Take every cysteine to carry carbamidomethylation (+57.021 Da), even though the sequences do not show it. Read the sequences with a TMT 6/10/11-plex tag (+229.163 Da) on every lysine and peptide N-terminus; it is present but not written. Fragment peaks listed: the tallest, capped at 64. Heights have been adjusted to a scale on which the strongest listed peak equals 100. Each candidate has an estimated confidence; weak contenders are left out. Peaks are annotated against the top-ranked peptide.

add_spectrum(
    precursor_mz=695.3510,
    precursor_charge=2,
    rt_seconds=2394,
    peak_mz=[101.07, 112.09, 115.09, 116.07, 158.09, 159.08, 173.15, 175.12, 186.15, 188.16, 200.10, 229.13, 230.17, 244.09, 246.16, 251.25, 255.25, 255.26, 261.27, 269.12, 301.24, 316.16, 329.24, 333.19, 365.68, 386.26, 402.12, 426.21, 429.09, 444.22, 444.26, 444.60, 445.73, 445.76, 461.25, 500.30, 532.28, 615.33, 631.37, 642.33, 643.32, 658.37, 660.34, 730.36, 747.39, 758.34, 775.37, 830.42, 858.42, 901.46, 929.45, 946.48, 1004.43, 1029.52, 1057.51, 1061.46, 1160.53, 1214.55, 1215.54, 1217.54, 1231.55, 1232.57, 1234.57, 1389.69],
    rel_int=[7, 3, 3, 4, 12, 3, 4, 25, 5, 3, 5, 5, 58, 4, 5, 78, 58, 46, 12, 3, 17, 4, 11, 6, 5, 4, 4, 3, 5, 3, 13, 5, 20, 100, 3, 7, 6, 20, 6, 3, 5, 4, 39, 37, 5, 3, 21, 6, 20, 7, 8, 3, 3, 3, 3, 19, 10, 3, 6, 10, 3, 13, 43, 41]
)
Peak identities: 175.12: y1 +R, 246.16: y2 +A, 333.19: y3 +S, 461.25: y4 +Q, 532.28: y5 +A, 660.34: y6 +Q, 775.37: y7 +D, 1004.43: y9 +ND, 1061.46: y10 +G, 329.24: b1 +V, 386.26: b2 +G, 500.30: b3 +N, 615.33: b4 +D, 730.36: b5 +D, 858.42: b6 +Q, 929.45: b7 +A, 1057.51: b8 +Q, 158.09: y1-NH3, 229.13: y2-NH3, 316.16: y3-NH3, 444.22: y4-NH3, 642.33: y6-H2O, 643.32: y6-NH3, 758.34: y7-NH3, 301.24: a1, 830.42: a6, 901.46: a7, 1029.52: a8, 1389.69: precursor, 402.12: internal GNDD, 101.07: immonium Q, 112.09: immonium R-NH3, 230.17: intact tag
Call: VGNDDQAQSAR
Est. probability: 0.99
Elemental formula: C52[13C]4H93N18[15N]O22; Monoisotopic mass: 1388.6847 Da; Error: +2.0 ppm; Backbone bonds with an ion: 10 of 10; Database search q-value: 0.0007; Protein match: Apolipoprotein A-II (A0A3Q2DAA4); Organism: Cyprinodon variegatus; Observed mass: 1388.687 Da; Cleavage: one end was not made by the enzyme

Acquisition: The sample under study is from Cyprinodon variegatus. enzyme=trypsin. Spectra from LTQ Orbitrap Elite.